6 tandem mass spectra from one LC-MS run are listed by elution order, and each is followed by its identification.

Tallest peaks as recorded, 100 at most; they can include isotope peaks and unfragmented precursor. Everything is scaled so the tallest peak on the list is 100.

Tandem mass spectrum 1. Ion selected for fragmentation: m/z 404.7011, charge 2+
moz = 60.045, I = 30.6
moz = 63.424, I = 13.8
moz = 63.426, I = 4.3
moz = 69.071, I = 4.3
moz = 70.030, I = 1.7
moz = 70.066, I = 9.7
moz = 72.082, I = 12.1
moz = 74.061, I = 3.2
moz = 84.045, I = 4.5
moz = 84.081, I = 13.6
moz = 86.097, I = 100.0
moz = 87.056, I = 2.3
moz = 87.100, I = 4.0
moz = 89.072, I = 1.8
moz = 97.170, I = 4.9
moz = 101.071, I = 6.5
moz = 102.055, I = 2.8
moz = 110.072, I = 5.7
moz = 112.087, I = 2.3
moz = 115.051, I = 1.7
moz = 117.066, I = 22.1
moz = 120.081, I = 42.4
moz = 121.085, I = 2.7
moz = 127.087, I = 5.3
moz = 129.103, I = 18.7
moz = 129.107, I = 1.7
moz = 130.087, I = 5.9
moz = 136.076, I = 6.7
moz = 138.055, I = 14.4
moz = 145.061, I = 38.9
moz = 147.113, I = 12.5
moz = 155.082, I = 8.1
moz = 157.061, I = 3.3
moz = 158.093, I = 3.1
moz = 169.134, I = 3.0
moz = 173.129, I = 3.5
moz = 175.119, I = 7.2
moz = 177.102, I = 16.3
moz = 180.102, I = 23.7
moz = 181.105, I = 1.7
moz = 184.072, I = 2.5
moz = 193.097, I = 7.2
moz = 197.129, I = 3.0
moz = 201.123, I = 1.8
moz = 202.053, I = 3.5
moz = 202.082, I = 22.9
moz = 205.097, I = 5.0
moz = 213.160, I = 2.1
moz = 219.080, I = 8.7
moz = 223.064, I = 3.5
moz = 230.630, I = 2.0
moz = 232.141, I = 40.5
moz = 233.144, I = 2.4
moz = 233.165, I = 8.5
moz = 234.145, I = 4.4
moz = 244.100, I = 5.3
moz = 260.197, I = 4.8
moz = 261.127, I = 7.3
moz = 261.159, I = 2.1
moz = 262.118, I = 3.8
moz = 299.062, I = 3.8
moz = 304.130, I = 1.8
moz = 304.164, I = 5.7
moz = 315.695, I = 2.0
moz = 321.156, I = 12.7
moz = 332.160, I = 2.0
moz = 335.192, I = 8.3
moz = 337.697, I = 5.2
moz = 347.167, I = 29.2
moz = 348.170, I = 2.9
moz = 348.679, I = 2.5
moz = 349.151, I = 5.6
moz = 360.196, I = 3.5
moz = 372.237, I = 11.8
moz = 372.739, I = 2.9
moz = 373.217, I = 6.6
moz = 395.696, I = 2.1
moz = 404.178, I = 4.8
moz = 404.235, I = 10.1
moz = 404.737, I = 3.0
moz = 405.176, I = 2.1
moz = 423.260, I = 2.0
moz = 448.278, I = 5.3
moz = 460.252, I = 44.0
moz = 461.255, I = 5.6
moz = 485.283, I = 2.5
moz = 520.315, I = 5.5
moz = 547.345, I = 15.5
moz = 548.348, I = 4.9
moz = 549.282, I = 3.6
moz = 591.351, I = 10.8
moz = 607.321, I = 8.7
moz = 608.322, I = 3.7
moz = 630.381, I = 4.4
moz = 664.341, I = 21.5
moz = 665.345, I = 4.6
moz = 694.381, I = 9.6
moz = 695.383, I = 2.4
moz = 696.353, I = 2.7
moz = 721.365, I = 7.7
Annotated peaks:
y1 175.119
y2 232.141
y3 347.167
y4 460.252
y4++ 230.630
y5 607.321
y5++ 304.164
y6 664.341
y7 721.365
b2 145.061
b3 202.082
b4 349.151
y1-NH3 158.093
b3-H2O 184.072
a1 60.045
a2 117.066
a4 321.156
precursor-H2O++ 395.696
int GG-CO 87.056
int GG 115.051
int GF-CO 177.102
int GF 205.097
int FI-CO 233.165
int FI 261.159
int GGF 262.118
L/I immonium 86.097
R-NH3 immonium 112.087
F immonium 120.081
L/I immonium isotope 87.100
F immonium isotope 121.085
y2 isotope 233.144
y3 isotope 348.170
y4 isotope 461.255
y5 isotope 608.322
y6 isotope 665.345
Call: SGGFIDGR - high, 99%
Error: +0.2 ppm; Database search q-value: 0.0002; From protein: DNA-directed RNA polymerase I subunit RPA1 (RpI1, P91875); Stretches of unproven order: none
Probably mixed in: IM[+15.9949]VITSK, 2+, precursor 404.24. Ions: y1 147.113, y2 234.145, b2 261.127, y3 335.192, b3 360.196, y4 448.278, y5 547.345, y6 694.381

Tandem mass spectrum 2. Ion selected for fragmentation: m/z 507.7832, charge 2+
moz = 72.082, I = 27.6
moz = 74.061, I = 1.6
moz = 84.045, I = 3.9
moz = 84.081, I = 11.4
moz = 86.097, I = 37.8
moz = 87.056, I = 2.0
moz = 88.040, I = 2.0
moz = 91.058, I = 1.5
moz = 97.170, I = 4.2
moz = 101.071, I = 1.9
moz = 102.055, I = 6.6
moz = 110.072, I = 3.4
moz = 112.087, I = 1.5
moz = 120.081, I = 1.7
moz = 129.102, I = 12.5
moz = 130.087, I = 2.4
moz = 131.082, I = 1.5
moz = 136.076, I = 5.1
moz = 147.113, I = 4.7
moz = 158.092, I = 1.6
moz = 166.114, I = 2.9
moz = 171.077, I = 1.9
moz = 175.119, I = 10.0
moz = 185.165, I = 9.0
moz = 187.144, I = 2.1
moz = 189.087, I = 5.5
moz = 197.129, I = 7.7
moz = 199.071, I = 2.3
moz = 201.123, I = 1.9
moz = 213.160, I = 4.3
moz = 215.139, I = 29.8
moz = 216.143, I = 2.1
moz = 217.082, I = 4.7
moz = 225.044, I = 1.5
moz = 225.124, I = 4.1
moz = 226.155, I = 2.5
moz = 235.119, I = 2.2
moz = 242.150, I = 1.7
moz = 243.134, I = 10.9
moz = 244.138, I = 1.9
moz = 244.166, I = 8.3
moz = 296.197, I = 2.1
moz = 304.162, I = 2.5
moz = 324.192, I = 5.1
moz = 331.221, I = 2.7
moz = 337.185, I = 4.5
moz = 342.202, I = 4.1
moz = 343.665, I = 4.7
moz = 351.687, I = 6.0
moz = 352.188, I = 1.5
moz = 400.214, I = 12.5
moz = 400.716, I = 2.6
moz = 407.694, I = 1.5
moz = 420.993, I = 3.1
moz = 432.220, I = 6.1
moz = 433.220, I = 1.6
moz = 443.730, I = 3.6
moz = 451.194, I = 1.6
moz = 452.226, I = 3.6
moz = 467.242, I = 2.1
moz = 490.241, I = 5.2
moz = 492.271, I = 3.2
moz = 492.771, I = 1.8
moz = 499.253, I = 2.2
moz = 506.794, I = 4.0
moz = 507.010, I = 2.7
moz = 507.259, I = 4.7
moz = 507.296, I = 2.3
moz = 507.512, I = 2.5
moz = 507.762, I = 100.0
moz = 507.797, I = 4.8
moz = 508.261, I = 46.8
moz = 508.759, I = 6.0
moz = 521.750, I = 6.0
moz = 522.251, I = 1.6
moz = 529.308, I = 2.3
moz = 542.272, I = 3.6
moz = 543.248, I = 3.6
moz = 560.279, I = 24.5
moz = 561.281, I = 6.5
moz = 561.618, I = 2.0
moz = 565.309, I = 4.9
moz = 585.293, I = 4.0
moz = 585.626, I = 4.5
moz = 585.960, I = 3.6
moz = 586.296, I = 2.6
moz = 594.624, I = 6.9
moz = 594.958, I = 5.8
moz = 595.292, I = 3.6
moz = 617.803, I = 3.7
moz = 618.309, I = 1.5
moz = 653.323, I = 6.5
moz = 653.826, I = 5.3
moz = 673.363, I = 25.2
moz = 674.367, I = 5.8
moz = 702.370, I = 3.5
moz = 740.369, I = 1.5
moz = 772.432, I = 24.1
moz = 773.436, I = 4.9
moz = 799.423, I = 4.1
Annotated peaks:
y1 175.119
y2 304.162
y3 432.220
y4 560.279
y5 673.363
y5++ 337.185
y6 772.432
b2 243.134
b3 342.202
y1-NH3 158.092
y4-H2O 542.272
y4-NH3 543.248
b2-H2O 225.124
b3-H2O 324.192
a1 102.055
a2 215.139
int IV-CO 185.165
int IV 213.160
int IQ 242.150
int IQQE 499.253
V immonium 72.082
E-H2O immonium 84.045
L/I immonium 86.097
Q immonium 101.071
R-NH3 immonium 112.087
a2 isotope 216.143
b2 isotope 244.138
y3 isotope 433.220
y4 isotope 561.281
y5 isotope 674.367
y6 isotope 773.436
Call: EIVIQQER - high, 99%
Error: +1.3 ppm; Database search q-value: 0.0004; From protein: Integrator complex assembly factor Brat1 (Brat1, Q9VDE8); Stretches of unproven order: E1-I2

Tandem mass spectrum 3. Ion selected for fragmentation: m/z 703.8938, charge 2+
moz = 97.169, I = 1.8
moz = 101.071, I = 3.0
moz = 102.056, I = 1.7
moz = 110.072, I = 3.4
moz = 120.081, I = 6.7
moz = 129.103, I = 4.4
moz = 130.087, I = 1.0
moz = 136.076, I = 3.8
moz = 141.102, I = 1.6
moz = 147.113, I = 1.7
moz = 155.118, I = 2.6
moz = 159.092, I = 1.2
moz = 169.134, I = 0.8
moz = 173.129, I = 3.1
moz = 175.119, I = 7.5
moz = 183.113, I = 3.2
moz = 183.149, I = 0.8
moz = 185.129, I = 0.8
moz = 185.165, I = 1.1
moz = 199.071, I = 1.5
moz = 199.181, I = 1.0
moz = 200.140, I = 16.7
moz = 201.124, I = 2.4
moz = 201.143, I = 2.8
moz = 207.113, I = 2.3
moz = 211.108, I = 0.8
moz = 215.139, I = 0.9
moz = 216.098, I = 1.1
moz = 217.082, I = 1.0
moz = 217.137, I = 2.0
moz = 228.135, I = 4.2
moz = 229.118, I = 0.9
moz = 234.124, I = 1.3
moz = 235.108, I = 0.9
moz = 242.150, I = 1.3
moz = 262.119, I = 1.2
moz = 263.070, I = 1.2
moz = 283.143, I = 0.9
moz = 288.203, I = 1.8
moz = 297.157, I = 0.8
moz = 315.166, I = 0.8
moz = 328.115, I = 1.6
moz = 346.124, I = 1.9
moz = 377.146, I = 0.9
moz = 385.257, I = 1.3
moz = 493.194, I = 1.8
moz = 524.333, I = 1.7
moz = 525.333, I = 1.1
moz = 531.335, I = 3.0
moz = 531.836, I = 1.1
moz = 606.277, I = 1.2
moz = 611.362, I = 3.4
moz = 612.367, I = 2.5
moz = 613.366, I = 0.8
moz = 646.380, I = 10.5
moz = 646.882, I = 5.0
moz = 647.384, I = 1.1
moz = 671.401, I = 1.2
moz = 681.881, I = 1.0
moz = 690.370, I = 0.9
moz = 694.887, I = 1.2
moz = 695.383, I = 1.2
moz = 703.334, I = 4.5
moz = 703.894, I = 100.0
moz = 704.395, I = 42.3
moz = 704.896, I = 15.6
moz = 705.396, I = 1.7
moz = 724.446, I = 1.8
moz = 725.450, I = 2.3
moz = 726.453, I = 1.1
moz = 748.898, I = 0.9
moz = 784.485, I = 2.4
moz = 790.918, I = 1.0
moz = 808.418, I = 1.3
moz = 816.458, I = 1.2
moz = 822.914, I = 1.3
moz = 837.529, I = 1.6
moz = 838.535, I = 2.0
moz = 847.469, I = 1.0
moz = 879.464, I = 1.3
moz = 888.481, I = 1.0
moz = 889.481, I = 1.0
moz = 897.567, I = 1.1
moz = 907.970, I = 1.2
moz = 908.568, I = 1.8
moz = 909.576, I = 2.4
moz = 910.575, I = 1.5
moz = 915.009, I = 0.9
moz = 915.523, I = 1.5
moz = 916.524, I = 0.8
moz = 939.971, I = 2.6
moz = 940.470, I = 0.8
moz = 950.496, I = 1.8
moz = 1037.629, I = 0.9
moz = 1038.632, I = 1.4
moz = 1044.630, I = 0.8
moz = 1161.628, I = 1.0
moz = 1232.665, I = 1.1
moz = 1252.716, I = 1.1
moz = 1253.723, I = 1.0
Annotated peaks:
y1 175.119
y2 288.203
y3 385.257
y8++ 531.335
y10++ 646.380
b2 217.082
b3 346.124
b4 493.194
b5 606.277
b10 1232.665
y4-NH3 524.333
y5-NH3 671.401
y6-NH3 784.485
y7-NH3 897.567
y8-NH3 1044.630
b2-H2O 199.071
b3-H2O 328.115
precursor-H2O++ 694.887
precursor-NH3++ 695.383
precursor++ 703.894
E immonium 102.056
F immonium 120.081
y4-NH3 isotope 525.333
y8++ isotope 531.836
y10++ isotope 646.882
y10++ 2nd isotope 647.384
precursor++ isotope 704.395
precursor++ 2nd isotope 704.896
precursor++ 3rd isotope 705.396
Call: DTEFIIFRPIR - high, 99%
Error: +0.9 ppm; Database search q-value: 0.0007; From protein: Conserved oligomeric Golgi complex subunit 3 (Cog3, Q961G1); Stretches of unproven order: I6-R8

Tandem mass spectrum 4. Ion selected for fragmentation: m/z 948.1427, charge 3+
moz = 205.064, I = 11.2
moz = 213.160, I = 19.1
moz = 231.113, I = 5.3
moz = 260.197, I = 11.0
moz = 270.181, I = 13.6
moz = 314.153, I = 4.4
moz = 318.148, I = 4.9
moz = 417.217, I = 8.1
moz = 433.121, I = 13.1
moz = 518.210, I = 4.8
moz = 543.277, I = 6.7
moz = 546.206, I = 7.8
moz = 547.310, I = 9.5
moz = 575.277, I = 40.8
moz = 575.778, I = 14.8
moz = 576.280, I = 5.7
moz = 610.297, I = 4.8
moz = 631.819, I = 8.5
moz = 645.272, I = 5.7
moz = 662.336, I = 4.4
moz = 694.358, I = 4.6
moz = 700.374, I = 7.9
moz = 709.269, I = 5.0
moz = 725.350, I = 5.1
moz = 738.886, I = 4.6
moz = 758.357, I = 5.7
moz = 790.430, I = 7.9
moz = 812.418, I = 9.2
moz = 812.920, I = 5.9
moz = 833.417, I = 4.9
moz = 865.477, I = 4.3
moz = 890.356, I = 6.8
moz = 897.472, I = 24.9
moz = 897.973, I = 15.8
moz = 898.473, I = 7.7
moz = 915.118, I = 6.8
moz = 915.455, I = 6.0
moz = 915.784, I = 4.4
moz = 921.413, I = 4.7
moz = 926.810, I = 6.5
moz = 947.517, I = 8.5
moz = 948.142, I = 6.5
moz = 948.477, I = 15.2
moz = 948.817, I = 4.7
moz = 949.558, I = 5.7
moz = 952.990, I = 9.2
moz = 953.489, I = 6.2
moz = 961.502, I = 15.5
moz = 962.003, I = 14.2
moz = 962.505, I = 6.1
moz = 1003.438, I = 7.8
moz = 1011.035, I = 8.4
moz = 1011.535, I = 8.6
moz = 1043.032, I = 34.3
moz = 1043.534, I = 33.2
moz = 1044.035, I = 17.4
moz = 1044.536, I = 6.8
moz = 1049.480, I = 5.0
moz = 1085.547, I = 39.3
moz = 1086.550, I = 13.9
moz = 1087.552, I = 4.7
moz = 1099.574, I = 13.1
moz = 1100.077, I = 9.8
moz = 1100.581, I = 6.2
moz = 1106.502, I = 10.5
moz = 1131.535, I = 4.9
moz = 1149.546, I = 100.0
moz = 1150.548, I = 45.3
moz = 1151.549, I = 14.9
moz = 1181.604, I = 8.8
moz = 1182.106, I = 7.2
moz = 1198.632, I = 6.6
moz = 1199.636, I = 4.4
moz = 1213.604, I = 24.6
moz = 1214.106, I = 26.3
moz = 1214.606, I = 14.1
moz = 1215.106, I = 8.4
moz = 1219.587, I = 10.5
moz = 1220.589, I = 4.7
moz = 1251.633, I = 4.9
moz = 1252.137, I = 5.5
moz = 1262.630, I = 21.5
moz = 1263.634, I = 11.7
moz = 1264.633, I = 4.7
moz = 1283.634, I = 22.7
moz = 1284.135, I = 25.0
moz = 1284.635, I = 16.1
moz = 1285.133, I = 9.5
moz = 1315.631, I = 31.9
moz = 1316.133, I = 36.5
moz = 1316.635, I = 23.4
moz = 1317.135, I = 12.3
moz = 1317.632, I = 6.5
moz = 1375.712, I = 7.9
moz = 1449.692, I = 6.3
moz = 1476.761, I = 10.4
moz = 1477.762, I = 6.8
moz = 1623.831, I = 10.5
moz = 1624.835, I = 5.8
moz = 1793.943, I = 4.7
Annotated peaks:
y2 260.197
y5 547.310
y6 662.336
y7 790.430
y10 1149.546
y10++ 575.277
y11 1262.630
y11++ 631.819
y12 1375.712
y13 1476.761
y13++ 738.886
y14 1623.831
y14++ 812.418
y16 1793.943
y16++ 897.472
y17++ 961.502
y18++ 1043.032
y19++ 1099.574
y20++ 1213.604
y22++ 1315.631
y23+++ 915.118
b2 213.160
b3 270.181
b4 417.217
b5 645.272
b6 758.357
b7 921.413
b8 1049.480
b9 1106.502
b10 1219.587
y10-CH4SO 1085.547
y10-H2O 1131.535
y10-CH4SO++ 543.277
y11-CH4SO 1198.632
y16-CH4SO++ 865.477
y17-NH3++ 952.990
y18-CH4SO++ 1011.035
y20-CH4SO++ 1181.604
y22-CH4SO++ 1283.634
b6-CH4SO 694.358
b12-H2O 1449.692
precursor-CH4SO+++ 926.810
precursor+++ 948.142
int GM[+15.9949] 205.064
int IGM[+15.9949] 318.148
int GM[+15.9949]C[+125.0477] 433.121
int IGM[+15.9949]C[+125.0477] 546.206
y10++ isotope 575.778
y10++ 2nd isotope 576.280
y14++ isotope 812.920
y16++ isotope 897.973
y16++ 2nd isotope 898.473
y23+++ isotope 915.455
y23+++ 2nd isotope 915.784
precursor+++ isotope 948.477
precursor+++ 2nd isotope 948.817
y17-NH3++ isotope 953.489
y17++ isotope 962.003
y17++ 2nd isotope 962.505
y18-CH4SO++ isotope 1011.535
y18++ isotope 1043.534
y18++ 2nd isotope 1044.035
y18++ 3rd isotope 1044.536
y10-CH4SO isotope 1086.550
y10-CH4SO 2nd isotope 1087.552
y19++ isotope 1100.077
y19++ 2nd isotope 1100.581
y10 isotope 1150.548
y10 2nd isotope 1151.549
y20-CH4SO++ isotope 1182.106
y11-CH4SO isotope 1199.636
y20++ isotope 1214.106
y20++ 2nd isotope 1214.606
y20++ 3rd isotope 1215.106
b10 isotope 1220.589
y11 isotope 1263.634
y11 2nd isotope 1264.633
y22-CH4SO++ isotope 1284.135
y22-CH4SO++ 2nd isotope 1284.635
y22-CH4SO++ 3rd isotope 1285.133
y22++ isotope 1316.133
y22++ 2nd isotope 1316.635
y22++ 3rd isotope 1317.135
y13 isotope 1477.762
y14 isotope 1624.835
Call: VIGM[+15.9949]C[+125.0477]LYQGLFTIIPM[+15.9949]DKDASELK - high, 99%
Error: +2.1 ppm; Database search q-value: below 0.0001; From protein: DNA damage-binding protein 1 (pic, Q9XYZ5); Stretches of unproven order: P15-D17, A20-E22, L23-K24

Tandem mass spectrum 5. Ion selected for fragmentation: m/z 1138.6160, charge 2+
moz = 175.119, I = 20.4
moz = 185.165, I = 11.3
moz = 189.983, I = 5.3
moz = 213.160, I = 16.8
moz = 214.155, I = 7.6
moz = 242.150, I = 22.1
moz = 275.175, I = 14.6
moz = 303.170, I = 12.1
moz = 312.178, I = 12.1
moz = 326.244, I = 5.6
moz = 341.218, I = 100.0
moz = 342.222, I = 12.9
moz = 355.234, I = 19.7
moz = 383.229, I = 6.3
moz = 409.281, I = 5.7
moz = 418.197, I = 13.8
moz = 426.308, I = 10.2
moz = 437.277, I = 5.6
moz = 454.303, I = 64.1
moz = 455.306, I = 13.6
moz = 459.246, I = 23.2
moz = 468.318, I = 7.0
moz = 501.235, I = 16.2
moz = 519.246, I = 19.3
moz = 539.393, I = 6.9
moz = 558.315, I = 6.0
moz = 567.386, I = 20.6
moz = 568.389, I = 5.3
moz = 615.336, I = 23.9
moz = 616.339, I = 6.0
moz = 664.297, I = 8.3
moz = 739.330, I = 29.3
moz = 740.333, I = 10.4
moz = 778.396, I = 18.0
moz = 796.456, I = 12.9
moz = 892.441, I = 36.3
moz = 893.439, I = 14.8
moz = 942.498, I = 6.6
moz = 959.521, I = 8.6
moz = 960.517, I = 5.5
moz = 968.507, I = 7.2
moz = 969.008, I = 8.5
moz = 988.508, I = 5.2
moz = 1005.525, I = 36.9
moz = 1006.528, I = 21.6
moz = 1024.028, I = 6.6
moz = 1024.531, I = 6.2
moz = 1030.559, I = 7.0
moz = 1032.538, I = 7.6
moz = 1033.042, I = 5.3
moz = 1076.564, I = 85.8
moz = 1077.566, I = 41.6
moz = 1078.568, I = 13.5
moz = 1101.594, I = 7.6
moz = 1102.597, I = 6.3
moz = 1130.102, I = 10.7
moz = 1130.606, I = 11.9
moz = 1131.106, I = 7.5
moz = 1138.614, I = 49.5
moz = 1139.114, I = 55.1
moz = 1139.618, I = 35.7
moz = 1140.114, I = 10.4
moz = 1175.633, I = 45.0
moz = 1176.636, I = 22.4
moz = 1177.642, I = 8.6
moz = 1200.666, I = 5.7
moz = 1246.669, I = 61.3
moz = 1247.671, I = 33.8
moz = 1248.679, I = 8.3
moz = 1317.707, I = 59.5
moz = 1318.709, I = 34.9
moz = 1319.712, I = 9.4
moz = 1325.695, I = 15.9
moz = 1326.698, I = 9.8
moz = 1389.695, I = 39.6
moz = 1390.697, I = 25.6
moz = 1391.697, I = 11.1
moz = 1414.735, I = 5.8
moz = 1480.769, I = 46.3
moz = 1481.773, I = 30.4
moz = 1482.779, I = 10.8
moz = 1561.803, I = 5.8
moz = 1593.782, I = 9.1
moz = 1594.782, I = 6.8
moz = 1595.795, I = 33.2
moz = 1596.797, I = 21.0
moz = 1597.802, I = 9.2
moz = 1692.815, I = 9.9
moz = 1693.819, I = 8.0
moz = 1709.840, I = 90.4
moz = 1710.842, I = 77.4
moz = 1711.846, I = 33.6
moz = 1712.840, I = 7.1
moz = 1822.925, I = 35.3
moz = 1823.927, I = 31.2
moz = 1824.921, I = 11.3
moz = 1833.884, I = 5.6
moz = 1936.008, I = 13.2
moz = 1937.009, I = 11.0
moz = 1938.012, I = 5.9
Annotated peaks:
y1 175.119
y2 312.178
y3 459.246
y4 558.315
y5 615.336
y6 778.396
y7 892.441
y8 1005.525
y9 1076.564
y10 1175.633
y11 1246.669
y12 1317.707
y13 1480.769
y14 1595.795
y15 1709.840
y16 1822.925
y17 1936.008
y17++ 968.507
y18++ 1032.538
b2 213.160
b3 341.218
b4 454.303
b5 567.386
b7 796.456
b8 959.521
b9 1030.559
b10 1101.594
b11 1200.666
y8-NH3 988.508
y15-NH3 1692.815
y18-NH3++ 1024.028
b4-NH3 437.277
b8-NH3 942.498
a2 185.165
a4 426.308
a5 539.393
precursor-NH3++ 1130.102
precursor++ 1138.614
int LQ-CO 214.155
int LQ 242.150
int LQL 355.234
int LQLI 468.318
b3 isotope 342.222
b4 isotope 455.306
b5 isotope 568.389
y5 isotope 616.339
y7 isotope 893.439
b8 isotope 960.517
y17++ isotope 969.008
y8 isotope 1006.528
y18-NH3++ isotope 1024.531
y18++ isotope 1033.042
y9 isotope 1077.566
y9 2nd isotope 1078.568
b10 isotope 1102.597
precursor-NH3++ isotope 1130.606
precursor-NH3++ 2nd isotope 1131.106
precursor++ isotope 1139.114
precursor++ 2nd isotope 1139.618
precursor++ 3rd isotope 1140.114
y10 isotope 1176.636
y10 2nd isotope 1177.642
y11 isotope 1247.671
y11 2nd isotope 1248.679
y12 isotope 1318.709
y12 2nd isotope 1319.712
y13 isotope 1481.773
y13 2nd isotope 1482.779
y14 isotope 1596.797
y14 2nd isotope 1597.802
y15-NH3 isotope 1693.819
y15 isotope 1710.842
y15 2nd isotope 1711.846
y15 3rd isotope 1712.840
y16 isotope 1823.927
y16 2nd isotope 1824.921
y17 isotope 1937.009
y17 2nd isotope 1938.012
Call: VLQLINDYAAVALNYGVFHR - high, 99%
Error: +2.7 ppm; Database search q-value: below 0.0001; Stretches of unproven order: V1-L2

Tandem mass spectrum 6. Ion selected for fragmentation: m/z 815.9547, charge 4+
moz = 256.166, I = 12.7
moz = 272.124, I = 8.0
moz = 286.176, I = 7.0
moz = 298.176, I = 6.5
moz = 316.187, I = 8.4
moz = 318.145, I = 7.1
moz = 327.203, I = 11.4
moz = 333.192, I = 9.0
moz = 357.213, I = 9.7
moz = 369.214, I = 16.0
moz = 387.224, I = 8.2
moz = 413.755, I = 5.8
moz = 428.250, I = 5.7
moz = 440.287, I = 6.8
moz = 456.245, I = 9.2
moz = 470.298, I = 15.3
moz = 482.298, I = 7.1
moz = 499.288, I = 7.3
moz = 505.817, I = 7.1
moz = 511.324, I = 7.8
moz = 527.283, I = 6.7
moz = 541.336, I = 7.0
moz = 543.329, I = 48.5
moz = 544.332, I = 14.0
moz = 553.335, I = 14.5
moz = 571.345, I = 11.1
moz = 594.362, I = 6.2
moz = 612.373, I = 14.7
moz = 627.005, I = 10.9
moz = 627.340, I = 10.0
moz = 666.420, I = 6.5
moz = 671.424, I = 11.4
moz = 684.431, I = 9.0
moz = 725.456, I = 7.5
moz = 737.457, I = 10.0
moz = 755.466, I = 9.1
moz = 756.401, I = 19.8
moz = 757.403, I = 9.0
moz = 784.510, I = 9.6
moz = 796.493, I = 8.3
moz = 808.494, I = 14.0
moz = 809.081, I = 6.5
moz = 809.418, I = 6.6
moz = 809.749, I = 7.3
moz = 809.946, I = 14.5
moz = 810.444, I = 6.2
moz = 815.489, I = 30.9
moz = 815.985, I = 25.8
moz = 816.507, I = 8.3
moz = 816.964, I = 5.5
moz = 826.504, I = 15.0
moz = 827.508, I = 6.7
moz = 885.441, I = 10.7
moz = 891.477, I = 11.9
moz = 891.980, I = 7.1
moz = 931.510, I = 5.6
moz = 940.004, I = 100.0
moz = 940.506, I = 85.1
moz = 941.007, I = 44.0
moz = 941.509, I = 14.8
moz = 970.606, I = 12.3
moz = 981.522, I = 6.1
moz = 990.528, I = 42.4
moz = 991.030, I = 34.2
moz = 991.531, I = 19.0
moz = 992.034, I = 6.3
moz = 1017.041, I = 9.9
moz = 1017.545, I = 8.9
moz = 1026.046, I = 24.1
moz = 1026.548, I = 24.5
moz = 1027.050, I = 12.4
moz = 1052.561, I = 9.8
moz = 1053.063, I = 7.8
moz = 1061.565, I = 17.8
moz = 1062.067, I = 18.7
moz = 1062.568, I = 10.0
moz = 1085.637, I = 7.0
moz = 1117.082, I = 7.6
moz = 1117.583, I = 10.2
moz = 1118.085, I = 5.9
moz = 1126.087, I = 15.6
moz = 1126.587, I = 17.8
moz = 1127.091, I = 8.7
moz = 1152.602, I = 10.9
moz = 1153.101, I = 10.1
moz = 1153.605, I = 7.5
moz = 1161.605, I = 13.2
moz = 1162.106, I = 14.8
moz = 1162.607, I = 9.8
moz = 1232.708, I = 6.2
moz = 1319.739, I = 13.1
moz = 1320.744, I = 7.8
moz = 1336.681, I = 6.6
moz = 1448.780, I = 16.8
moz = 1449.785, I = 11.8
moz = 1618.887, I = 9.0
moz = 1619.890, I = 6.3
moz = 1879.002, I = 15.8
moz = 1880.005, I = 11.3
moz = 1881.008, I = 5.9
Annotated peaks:
y2 333.192
y4 543.329
y5 671.424
y6 784.510
y8 970.606
y9 1085.637
y10 1232.708
y11 1319.739
y12 1448.780
y14 1618.887
y14++ 809.946
y15++ 891.477
y16 1879.002
y16++ 940.004
y16+++ 627.005
y17++ 990.528
y18++ 1026.046
y19++ 1061.565
y20++ 1126.087
y21++ 1161.605
b3 316.187
b4 387.224
b6 571.345
b7 684.431
b8 755.466
b9 826.504
y17-H2O++ 981.522
y18-H2O++ 1017.041
y19-H2O++ 1052.561
y20-H2O++ 1117.082
y21-H2O++ 1152.602
b3-H2O 298.176
b4-H2O 369.214
b5-H2O 482.298
b6-H2O 553.335
b7-H2O 666.420
b8-H2O 737.457
b9-H2O 808.494
int ALA 256.166
int AEA 272.124
int ITA 286.176
int PYG 318.145
int AIAA 327.203
int TALA 357.213
y4 isotope 544.332
y16+++ isotope 627.340
y14++ isotope 810.444
b9 isotope 827.508
y15++ isotope 891.980
y16++ isotope 940.506
y16++ 2nd isotope 941.007
y16++ 3rd isotope 941.509
y17++ isotope 991.030
y17++ 2nd isotope 991.531
y17++ 3rd isotope 992.034
y18-H2O++ isotope 1017.545
y18++ isotope 1026.548
y18++ 2nd isotope 1027.050
y19-H2O++ isotope 1053.063
y19++ isotope 1062.067
y19++ 2nd isotope 1062.568
y20-H2O++ isotope 1117.583
y20-H2O++ 2nd isotope 1118.085
y20++ isotope 1126.587
y20++ 2nd isotope 1127.091
y21-H2O++ isotope 1153.101
y21-H2O++ 2nd isotope 1153.605
y21++ isotope 1162.106
y21++ 2nd isotope 1162.607
y11 isotope 1320.744
y12 isotope 1449.785
y14 isotope 1619.890
y16 isotope 1880.005
y16 2nd isotope 1881.008
Call: TITALAIAALAEAATPYGIESFDSVLKPLWK - high, 99%
Error: +4.7 ppm; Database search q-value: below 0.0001; Stretches of unproven order: T1-T3, L5-A6, G18-I19, S24-V25, P28-L29, W30-K31

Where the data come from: The sample is from Drosophila melanogaster. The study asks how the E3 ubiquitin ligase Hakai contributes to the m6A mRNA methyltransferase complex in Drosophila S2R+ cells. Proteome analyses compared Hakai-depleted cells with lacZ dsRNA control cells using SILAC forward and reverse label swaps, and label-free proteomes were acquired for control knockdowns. Sample details: strain: S2R+; material: cells; genotype: control knockdown (lacZ dsRNA). The protein sample was treated with trypsin for digestion. Mass spectrometer: Q Exactive Plus. Fragmentation method: HCD.